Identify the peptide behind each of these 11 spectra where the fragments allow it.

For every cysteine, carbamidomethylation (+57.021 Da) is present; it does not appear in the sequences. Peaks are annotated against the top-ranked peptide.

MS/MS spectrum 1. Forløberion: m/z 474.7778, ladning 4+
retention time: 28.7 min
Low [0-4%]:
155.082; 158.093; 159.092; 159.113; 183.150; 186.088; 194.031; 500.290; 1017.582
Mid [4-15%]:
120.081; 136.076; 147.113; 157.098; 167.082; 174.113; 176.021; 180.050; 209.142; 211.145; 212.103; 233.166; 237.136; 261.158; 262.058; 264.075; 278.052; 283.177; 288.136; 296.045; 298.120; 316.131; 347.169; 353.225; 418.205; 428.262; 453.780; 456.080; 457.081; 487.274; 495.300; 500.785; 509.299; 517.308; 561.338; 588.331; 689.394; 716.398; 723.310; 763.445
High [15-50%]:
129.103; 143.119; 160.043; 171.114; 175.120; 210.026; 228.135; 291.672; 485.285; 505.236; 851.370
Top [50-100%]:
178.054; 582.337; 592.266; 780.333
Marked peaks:
m/z 158.093: y1-NH3
m/z 175.120: y1
m/z 209.142: a2
m/z 212.103: internal PGG
m/z 237.136: b2
m/z 291.672: y6^2
m/z 428.262: y4
m/z 485.285: y5
m/z 500.290: b10-H2O^2
m/z 500.785: b10-NH3^2
m/z 509.299: b10^2
m/z 582.337: y6
m/z 1017.582: b10
First choice: HVGKTPIVGQPSIPGGPVR
ID confidence: 0.90
PTMs: none; Calculated monoisotopic mass: 1895.0741 Da; Protein match: Alpha-2-HS-glycoprotein (AHSG, P12763); Organism: Bos taurus

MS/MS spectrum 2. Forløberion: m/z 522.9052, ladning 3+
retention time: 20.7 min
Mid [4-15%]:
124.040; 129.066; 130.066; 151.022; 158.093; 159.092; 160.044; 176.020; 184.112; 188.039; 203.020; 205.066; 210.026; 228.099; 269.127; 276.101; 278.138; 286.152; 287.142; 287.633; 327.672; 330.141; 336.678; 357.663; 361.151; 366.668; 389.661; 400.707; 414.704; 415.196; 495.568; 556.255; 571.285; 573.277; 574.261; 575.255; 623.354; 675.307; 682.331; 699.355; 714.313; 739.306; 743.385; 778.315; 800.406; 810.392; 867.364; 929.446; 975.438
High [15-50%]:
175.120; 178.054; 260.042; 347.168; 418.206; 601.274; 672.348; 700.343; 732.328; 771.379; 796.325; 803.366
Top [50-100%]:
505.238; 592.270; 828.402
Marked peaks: no assignments
First choice: not identified

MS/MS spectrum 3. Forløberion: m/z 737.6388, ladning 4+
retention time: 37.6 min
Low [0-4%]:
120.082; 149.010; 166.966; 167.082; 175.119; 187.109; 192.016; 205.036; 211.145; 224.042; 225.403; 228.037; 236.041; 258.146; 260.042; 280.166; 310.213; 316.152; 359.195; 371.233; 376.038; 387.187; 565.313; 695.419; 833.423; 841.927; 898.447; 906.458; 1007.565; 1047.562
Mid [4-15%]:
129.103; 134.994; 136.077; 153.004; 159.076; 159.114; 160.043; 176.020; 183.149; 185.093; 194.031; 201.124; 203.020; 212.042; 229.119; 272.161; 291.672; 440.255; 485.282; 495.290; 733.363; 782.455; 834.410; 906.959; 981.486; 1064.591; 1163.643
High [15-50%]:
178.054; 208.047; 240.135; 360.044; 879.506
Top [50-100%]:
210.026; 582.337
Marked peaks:
m/z 120.082: imm F
m/z 159.076: b2
m/z 175.119: y1
m/z 240.135: b3-H2O
m/z 258.146: b3
m/z 291.672: y6^2
m/z 310.213: internal PIV
m/z 316.152: internal SVE
m/z 359.195: a4
m/z 387.187: b4
m/z 440.255: y9^2
m/z 485.282: y5
m/z 495.290: internal PIVGQ
m/z 565.313: y6-NH3
m/z 582.337: y6
m/z 695.419: y7
m/z 782.455: y8
m/z 879.506: y9
m/z 1007.565: y10
m/z 1047.562: y11-NH3
m/z 1064.591: y11
m/z 1163.643: y12
First choice: ASVESSSGEAFHVGKTPIVGQPSIPGGPVR
ID confidence: 0.90
PTMs: none; Calculated monoisotopic mass: 2946.5199 Da; Protein match: Alpha-2-HS-glycoprotein (AHSG, P12763); Organism: Bos taurus

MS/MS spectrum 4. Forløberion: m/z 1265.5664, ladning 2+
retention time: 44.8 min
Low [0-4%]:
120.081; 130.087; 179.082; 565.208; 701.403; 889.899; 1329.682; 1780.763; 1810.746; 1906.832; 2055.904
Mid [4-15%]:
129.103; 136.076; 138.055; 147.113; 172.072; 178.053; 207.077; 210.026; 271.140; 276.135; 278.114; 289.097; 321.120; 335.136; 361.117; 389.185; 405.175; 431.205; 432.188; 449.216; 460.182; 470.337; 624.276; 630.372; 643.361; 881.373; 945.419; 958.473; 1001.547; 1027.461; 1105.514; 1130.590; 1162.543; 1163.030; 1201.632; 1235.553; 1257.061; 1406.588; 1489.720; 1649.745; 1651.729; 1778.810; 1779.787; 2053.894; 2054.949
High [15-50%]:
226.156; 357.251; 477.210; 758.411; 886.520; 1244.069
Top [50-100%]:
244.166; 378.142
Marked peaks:
m/z 120.081: imm F
m/z 129.103: y1-H2O
m/z 130.087: y1-NH3
m/z 136.076: imm Y
m/z 147.113: y1
m/z 172.072: internal NG
m/z 179.082: a1
m/z 207.077: b1
m/z 226.156: y2-H2O
m/z 244.166: y2
m/z 271.140: internal NGV
m/z 276.135: internal FQ
m/z 289.097: internal CQ
m/z 321.120: b2
m/z 357.251: y3
m/z 361.117: b3-NH3
m/z 378.142: b3
m/z 405.175: internal FQE
m/z 449.216: a4
m/z 460.182: b4-NH3
m/z 470.337: y4
m/z 477.210: b4
m/z 565.208: internal FQEC
m/z 624.276: b5
m/z 630.372: y5
m/z 701.403: y6
m/z 881.373: b7
m/z 886.520: y8
m/z 889.899: y15^2
m/z 945.419: y16-NH3^2
m/z 1001.547: y9
m/z 1027.461: y17^2
m/z 1105.514: y19^2
m/z 1130.590: y10
m/z 1162.543: y20^2
m/z 1201.632: y11
m/z 1257.061: prec-NH3^2
m/z 1329.682: y12
m/z 1489.720: y13
m/z 1649.745: y14
m/z 1778.810: y15
m/z 1906.832: y16
m/z 2053.894: y17
First choice: (+43.01)-YNGVFQECCQAEDKGACLLPK
ID confidence: 0.90
PTMs: carbamylation on the N-terminus; Calculated monoisotopic mass: 2529.1087 Da; Protein match: Albumin (ALB, P02769); Organism: Bos taurus

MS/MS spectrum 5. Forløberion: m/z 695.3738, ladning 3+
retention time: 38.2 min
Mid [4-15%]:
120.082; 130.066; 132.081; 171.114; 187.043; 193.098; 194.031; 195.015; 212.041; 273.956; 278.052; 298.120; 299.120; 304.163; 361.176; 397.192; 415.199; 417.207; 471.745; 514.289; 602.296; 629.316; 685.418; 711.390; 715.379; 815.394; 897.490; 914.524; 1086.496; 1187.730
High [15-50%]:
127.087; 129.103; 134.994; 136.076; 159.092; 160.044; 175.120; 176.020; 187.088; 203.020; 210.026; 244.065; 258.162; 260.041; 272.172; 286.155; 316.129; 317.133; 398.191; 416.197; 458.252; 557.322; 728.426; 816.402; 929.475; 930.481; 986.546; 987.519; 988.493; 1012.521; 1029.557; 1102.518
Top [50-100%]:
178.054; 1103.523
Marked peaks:
m/z 136.076: imm Y
m/z 159.092: imm W
m/z 175.120: y1
m/z 193.098: a2
m/z 272.172: y2
m/z 458.252: y3
m/z 471.745: b8^2
m/z 557.322: y4
m/z 629.316: b11^2
m/z 711.390: y5-NH3
m/z 728.426: y5
m/z 897.490: y7-NH3
m/z 914.524: y7
m/z 1012.521: y8-NH3
m/z 1029.557: y8
First choice: GYKHTLNQIDSVK(+43.01)VWPR
ID confidence: 0.90
PTMs: carbamylation on K13; Calculated monoisotopic mass: 2083.0963 Da; Protein match: Alpha-2-HS-glycoprotein (AHSG, P12763); Organism: Bos taurus

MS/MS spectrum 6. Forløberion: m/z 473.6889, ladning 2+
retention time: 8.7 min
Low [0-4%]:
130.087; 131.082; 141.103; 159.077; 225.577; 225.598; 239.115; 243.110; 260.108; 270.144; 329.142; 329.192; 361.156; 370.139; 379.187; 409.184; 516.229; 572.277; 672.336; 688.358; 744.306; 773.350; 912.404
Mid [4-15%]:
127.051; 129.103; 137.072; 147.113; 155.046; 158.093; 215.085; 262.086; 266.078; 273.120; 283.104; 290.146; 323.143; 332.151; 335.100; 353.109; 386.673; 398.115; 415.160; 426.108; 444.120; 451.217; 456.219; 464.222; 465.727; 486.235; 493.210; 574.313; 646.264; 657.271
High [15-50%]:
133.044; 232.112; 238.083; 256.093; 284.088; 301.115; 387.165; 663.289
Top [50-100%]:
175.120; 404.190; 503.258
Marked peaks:
m/z 127.051: a2
m/z 133.044: imm C(cam)
m/z 155.046: b2
m/z 158.093: y1-NH3
m/z 175.120: y1
m/z 232.112: internal CV-CO
m/z 256.093: a3
m/z 260.108: internal CV
m/z 266.078: b3-H2O
m/z 273.120: y2-NH3
m/z 284.088: b3
m/z 290.146: y2
m/z 323.143: y5-H2O^2
m/z 332.151: y5^2
m/z 387.165: y3-NH3
m/z 404.190: y3
m/z 426.108: b4-H2O
m/z 444.120: b4
m/z 486.235: y4-NH3
m/z 503.258: y4
m/z 646.264: y5-NH3
m/z 663.289: y5
First choice: N(-17.03)GECVNDR
ID confidence: 0.70

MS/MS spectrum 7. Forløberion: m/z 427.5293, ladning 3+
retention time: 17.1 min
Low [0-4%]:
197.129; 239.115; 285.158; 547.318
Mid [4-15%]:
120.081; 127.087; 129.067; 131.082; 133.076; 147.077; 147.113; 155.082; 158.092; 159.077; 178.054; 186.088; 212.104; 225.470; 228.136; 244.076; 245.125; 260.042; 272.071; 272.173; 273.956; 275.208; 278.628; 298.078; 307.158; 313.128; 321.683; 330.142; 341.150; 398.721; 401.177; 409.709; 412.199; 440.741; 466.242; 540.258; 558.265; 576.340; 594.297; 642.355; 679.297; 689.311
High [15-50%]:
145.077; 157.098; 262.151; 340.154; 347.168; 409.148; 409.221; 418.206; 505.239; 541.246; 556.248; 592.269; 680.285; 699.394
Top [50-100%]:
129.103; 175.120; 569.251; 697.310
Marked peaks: no assignments
First choice: no confident match

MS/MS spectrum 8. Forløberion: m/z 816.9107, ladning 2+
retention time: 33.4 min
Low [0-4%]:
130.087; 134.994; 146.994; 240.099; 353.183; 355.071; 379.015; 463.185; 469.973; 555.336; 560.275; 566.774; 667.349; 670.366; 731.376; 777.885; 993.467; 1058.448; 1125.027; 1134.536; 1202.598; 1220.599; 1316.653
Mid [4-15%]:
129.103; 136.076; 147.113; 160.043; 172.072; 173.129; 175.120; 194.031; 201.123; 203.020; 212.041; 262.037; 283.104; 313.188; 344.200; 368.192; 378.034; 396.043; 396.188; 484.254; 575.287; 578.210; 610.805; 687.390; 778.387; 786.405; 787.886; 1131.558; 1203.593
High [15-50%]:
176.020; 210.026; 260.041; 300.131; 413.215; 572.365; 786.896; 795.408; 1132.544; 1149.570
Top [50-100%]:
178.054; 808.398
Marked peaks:
m/z 136.076: imm Y
m/z 172.072: b1
m/z 175.120: y1
m/z 283.104: b2-NH3
m/z 300.131: b2
m/z 313.188: internal QLA
m/z 396.188: b3-NH3
m/z 413.215: b3
m/z 463.185: internal PYSD
m/z 484.254: b4
m/z 555.336: y4-NH3
m/z 566.774: y9-NH3^2
m/z 572.365: y4
m/z 575.287: y9^2
m/z 578.210: internal PYSDD
m/z 610.805: y10^2
m/z 667.349: y11^2
m/z 670.366: y5-NH3
m/z 687.390: y5
m/z 731.376: y12^2
m/z 808.398: prec-NH3^2
m/z 1131.558: y9-H2O
m/z 1132.544: y9-NH3
m/z 1149.570: y9
m/z 1202.598: y10-H2O
m/z 1220.599: y10
m/z 1316.653: y11-NH3
First choice: (+43.01)-QQLAPYSDDLRQR
ID confidence: 0.90
PTMs: carbamylation on the N-terminus; Calculated monoisotopic mass: 1631.8016 Da; Protein match: Apolipoprotein A-I (APOA1, P15497); Organism: Bos taurus

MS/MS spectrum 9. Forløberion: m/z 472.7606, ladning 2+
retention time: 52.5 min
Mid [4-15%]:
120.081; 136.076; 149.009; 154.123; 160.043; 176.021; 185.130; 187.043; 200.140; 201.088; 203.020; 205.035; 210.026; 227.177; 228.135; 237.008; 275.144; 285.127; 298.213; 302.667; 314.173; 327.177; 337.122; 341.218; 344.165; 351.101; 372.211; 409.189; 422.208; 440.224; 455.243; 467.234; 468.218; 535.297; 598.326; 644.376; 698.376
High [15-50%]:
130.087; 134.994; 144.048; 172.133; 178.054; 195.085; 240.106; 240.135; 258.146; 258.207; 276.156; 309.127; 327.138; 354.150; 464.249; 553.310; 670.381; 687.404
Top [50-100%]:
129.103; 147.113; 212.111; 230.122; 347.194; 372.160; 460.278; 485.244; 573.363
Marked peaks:
m/z 129.103: y1-H2O
m/z 130.087: y1-NH3
m/z 147.113: y1
m/z 200.140: y2-H2O
m/z 314.173: internal LEA
m/z 344.165: a3
m/z 347.194: y3
m/z 354.150: b3-H2O
m/z 372.160: b3
m/z 460.278: y4
m/z 464.249: prec-NH3^2
m/z 467.234: b4-H2O
m/z 468.218: b4-NH3
m/z 485.244: b4
m/z 573.363: y5
m/z 598.326: b5
First choice: Q(-17.03)LM(+15.99)LLEAK
ID confidence: 0.40

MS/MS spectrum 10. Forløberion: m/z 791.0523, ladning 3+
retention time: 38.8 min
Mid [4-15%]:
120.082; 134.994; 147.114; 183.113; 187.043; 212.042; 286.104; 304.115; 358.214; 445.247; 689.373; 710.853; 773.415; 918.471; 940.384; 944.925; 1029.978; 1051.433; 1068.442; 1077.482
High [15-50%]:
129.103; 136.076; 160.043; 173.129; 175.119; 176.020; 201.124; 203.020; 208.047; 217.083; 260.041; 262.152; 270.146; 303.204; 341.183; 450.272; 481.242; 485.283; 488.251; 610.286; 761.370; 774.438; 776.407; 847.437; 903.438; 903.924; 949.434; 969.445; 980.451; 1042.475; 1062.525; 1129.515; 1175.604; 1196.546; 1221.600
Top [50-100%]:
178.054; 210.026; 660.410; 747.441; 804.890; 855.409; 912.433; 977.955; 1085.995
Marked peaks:
m/z 120.082: imm F
m/z 129.103: y1-H2O
m/z 147.114: y1
m/z 481.242: b4
m/z 610.286: b5
m/z 773.415: b13^2
m/z 940.384: y7
m/z 949.434: b8
m/z 1051.433: y8-NH3
m/z 1062.525: b9
m/z 1068.442: y8
m/z 1175.604: b10
m/z 1196.546: y9
First choice: H(+15.99)LVDEPQNLIKQNCDQFEK
ID confidence: 0.35

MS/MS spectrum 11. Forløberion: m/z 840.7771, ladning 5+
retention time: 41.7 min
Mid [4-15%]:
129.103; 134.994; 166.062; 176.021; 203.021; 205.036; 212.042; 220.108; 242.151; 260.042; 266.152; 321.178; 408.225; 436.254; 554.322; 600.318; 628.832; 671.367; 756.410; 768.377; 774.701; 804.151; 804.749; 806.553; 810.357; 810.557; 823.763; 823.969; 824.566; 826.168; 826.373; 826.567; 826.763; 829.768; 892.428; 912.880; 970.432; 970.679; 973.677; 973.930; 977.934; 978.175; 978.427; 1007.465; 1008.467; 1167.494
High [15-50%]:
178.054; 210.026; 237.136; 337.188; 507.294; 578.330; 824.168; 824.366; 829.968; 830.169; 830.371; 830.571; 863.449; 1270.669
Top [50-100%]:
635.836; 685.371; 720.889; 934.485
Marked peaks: no assignments
First choice: no confident match

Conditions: Source organism: Homo sapiens. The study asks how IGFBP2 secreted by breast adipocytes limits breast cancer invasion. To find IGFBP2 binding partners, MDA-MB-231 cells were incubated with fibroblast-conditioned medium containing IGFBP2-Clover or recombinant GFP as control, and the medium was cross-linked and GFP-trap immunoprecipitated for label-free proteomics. Experimental condition: material: conditioned medium; extract: GFP-trap immunoprecipitation after DTBP cross-linking. Digestion protease: trypsin. Measured on Q Exactive HF (HCD).